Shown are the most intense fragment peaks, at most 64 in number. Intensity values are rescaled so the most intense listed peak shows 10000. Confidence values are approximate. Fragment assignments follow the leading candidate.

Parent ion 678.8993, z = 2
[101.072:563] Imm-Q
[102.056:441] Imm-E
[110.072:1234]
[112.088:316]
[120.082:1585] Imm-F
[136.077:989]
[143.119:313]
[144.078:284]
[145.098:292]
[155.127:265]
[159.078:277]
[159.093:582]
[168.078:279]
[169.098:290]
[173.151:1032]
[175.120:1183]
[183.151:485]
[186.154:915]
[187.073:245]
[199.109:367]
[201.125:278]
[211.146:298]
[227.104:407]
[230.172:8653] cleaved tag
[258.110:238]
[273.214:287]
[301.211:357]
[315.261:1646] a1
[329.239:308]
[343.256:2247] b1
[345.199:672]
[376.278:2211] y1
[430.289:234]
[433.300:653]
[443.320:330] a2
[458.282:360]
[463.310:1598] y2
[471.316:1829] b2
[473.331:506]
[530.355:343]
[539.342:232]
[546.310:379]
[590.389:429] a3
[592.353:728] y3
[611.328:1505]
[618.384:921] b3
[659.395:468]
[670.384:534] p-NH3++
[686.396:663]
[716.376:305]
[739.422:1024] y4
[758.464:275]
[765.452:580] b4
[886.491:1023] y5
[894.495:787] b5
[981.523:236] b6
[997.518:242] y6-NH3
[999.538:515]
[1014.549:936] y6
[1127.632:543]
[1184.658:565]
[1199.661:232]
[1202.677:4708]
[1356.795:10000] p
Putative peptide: [TMT6plex]-LQFFESK[TMT6plex] 99%
Mods: a TMT 6/10/11-plex tag on the N-terminus and a TMT 6/10/11-plex tag on K7 | Molecular formula: C59[13C]8H103N11[15N]2O16 | Theoretical neutral mass: 1355.7855 Da | Matched intensity: 61% | Precursor neutral mass: 1355.784 Da | Cleavage: one end was not made by the enzyme | Stretches of unproven order: none

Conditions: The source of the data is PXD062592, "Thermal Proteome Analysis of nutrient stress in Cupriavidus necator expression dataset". The specimen is from Cupriavidus necator H16. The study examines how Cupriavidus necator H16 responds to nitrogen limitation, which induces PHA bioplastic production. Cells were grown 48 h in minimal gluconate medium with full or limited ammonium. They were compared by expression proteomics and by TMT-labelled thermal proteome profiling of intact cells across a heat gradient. Sample details: strain: H16; material: cells. The peptides come from proteins digested with trypsin. MS used: Q Exactive. Fragments with a clear isotope pattern were recalculated as singly charged ions.